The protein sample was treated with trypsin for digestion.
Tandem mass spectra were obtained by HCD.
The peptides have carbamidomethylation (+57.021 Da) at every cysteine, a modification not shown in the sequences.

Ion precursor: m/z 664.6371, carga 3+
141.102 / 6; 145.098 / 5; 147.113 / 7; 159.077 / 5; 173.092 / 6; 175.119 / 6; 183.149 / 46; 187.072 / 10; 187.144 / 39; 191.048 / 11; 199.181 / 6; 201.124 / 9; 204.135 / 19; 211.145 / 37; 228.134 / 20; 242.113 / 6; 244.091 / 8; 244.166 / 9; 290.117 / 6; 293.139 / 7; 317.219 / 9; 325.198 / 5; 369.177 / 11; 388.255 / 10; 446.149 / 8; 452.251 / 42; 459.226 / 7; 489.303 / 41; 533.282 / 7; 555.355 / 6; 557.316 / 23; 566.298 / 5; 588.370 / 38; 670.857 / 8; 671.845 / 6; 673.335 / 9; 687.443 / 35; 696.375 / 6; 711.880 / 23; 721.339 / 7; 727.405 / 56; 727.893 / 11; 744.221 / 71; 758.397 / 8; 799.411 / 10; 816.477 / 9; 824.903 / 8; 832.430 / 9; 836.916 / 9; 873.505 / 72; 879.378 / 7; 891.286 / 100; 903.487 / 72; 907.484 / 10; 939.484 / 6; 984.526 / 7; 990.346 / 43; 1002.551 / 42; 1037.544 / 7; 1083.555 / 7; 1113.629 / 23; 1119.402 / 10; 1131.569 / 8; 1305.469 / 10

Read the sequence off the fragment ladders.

Taking the precursor at m/z 664.6371 with its charge of 3+, we get a neutral mass of 1990.889 Da.

The y series goes from the C-terminus, and its starting value is water plus a proton (19.018):
y1 147.113: +128.095 = K
y2 204.135: +57.022 = G
y3 317.219: +113.084 = L/I
y4 388.255: +71.036 = A
y5 489.303: +101.048 = T
y6 588.370: +99.067 = V
y7 687.443: +99.073 = V
y8 816.477: +129.034 = E
y9 873.505: +57.028 = G
y10 1002.551: +129.046 = E
Interval from the last y ion to the full peptide (MH+): 989.35 = a gap, not read here

b ions in order from the N-terminus, measured from a proton (1.007):
b 744.221: +743.214 = a gap, not read here
b 891.286: +147.065 = F
b 990.346: +99.060 = V
b 1119.402: +129.056 = E
b 1305.469: +186.067 = tentatively W, or A + D, or E + G, order unknown

Result: [743.214]FVEGEVVTALGK, incomplete where a mass is shown. I and L are not distinguished.

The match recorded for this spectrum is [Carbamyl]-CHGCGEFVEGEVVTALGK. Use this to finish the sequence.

743.214: [Carbamyl]-C[Carbamidomethyl]HGC[Carbamidomethyl]GE, 743.212 by calculation
Calculated mass 1990.888 Da; observed 1990.889 Da.

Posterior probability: 99%
Assignments: 147.113 (y1), 204.135 (y2), 317.219 (y3), 388.255 (y4), 489.303 (y5), 588.370 (y6), 687.443 (y7), 816.477 (y8), 873.505 (y9), 1002.551 (y10), 744.221 (b6), 891.286 (b7), 446.149 (b7++), 990.346 (b8), 1119.402 (b9), 1305.469 (b11), 984.526 (y10-H2O), 145.098 (int TA-CO), 159.077 (int GE-CO), 173.092 (int TA), 187.072 (int GE), 201.124 (int VT)